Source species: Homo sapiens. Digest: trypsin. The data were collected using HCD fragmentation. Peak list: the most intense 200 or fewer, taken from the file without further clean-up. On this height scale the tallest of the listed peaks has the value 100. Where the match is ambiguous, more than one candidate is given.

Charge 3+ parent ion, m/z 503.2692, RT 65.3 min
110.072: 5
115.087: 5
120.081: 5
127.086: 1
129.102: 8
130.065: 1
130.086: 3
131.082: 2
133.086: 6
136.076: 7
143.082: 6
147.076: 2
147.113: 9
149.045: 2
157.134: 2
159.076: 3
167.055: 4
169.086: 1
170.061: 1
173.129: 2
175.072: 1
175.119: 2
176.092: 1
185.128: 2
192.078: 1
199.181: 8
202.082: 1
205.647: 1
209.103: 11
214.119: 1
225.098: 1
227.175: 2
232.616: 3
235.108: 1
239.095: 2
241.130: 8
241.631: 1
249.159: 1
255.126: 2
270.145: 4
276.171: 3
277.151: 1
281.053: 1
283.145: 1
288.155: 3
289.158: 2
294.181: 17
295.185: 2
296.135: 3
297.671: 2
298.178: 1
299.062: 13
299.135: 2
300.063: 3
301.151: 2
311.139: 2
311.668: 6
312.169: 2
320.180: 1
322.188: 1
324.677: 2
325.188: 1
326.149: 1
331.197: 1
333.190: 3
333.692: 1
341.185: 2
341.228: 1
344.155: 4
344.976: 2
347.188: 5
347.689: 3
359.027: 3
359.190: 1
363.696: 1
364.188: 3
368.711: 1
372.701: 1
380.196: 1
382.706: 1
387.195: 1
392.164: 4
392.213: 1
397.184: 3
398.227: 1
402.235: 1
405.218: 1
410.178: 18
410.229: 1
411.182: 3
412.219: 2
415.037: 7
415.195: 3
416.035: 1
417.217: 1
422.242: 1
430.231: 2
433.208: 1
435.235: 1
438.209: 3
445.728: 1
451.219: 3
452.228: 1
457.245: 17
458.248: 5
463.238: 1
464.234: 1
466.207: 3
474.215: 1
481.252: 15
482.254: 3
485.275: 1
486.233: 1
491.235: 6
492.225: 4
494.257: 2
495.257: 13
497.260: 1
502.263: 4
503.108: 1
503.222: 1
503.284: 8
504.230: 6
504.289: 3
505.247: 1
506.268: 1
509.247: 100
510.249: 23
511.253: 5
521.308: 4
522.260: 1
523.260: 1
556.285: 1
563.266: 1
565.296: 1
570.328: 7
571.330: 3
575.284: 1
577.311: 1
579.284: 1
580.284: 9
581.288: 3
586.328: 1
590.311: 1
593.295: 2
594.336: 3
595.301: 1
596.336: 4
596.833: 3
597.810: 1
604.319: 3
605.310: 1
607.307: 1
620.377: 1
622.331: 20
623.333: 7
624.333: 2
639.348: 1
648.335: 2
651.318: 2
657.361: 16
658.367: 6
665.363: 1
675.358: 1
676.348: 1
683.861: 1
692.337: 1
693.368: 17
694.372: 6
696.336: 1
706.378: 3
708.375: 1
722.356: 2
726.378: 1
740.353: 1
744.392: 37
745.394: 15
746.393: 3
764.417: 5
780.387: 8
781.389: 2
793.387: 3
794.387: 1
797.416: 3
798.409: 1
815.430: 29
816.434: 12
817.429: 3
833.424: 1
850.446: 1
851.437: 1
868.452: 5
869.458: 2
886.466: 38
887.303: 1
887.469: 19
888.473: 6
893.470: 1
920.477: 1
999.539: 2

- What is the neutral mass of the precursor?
  The neutral mass is 1506.786 Da, from (m/z − 1.00728) × 3.

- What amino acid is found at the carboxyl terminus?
  Lysine, symbol K.

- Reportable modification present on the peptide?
  No modifications to list.

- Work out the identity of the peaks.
  imm(H) 110.072 | AA-CO internal 115.087 | imm(F) 120.081 | y1-H2O 129.102 | y1-NH3 130.086 | AS-CO internal 131.082 | imm(Y) 136.076 | AA internal 143.082 | SS-CO internal 147.076 | y1 147.113 | LA-CO internal 157.134 | AS internal 159.076 | SS internal 175.072 | LA internal 185.128 | SN internal 202.082 | b2 209.103 | NV internal 214.119 | HS internal 225.098 | b5(2+) 255.126 | SSL-H2O internal 270.145 | y2-H2O 276.171 | y2-NH3 277.151 | YF-CO internal 283.145 | SSL internal 288.155 | y2 294.181 | y2 iso1 295.185 | b3 296.135 | SNV internal 301.151 | YF internal 311.139 | b6(2+) 311.668 | b6(2+) iso1 312.169 | y5-H2O(2+) 320.180 | b7(2+) 347.188 | b7(2+) iso1 347.689 | ASSL internal 359.190 | y6-H2O(2+) 363.696 | y6-NH3(2+) 364.188 | y6(2+) 372.701 | b8(2+) 382.706 | b4-H2O 392.164 | b4 410.178 | b4 iso1 411.182 | b9-H2O(2+) 417.217 | HSNV internal 438.209 | SSLY internal 451.219 | y3 457.245 | y3 iso1 458.248 | a5 481.252 | a5 iso1 482.254 | b5-H2O 491.235 | b5-NH3 492.225 | prec-H2O(3+) 497.260 | b5 509.247 | b5 iso1 510.249 | SLYF internal 511.253 | y4 570.328 | y4 iso1 571.330 | a6 594.336 | b6-H2O 604.319 | b6-NH3 605.310 | b6 622.331 | b6 iso1 623.333 | b6 iso2 624.333 | y5-H2O 639.348 | y5 657.361 | y5 iso1 658.367 | b7-H2O 675.358 | b7 693.368 | b7 iso1 694.372 | y6-H2O 726.378 | y6 744.392 | y6 iso1 745.394 | y6 iso2 746.393 | y7-H2O 797.416 | y7-NH3 798.409 | y7 815.430 | y7 iso1 816.434 | b9-H2O 833.424 | b9 851.437 | y8-H2O 868.452 | y8-H2O iso1 869.458 | y8 886.466 | y8 iso1 887.469 | y8 iso2 888.473

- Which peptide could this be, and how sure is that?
  AHSNVLAASSLYFK, probability 0.99